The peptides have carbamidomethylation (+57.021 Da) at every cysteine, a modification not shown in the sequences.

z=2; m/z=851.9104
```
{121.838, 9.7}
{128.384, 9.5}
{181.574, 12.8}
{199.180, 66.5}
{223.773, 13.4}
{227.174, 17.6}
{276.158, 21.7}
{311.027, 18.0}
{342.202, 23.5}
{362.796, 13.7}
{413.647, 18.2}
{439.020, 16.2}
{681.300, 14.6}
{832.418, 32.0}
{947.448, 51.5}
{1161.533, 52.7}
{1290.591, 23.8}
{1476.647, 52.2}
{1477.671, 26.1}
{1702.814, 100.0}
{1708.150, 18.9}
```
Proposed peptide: LLDAEDVDTSRPDEK - confident, 99%
Precursor mass error: +0.3 ppm
Observed mass: 1701.806 Da
Matched peaks:
- parent, 1702.814
- a2, 199.180
- y10, 1161.533
- y13, 1476.647
- y8, 947.448
- y7, 832.418
- y11, 1290.591
- b3, 342.202
- y2, 276.158
- b2, 227.174
- y12²⁺, 681.300

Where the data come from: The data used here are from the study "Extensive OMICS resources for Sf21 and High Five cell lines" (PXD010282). The study covers Spodoptera frugiperda and Trichoplusia ni. Recorded for this sample: strain: High Five; material: cells; extract: tryptic peptides, high pH reversed-phase prefractionated; method: MaxQuant Andromeda peak list, HCD FTMS. Proteolysis was carried out with trypsin. Fragments with a clear isotope pattern were recalculated as singly charged ions.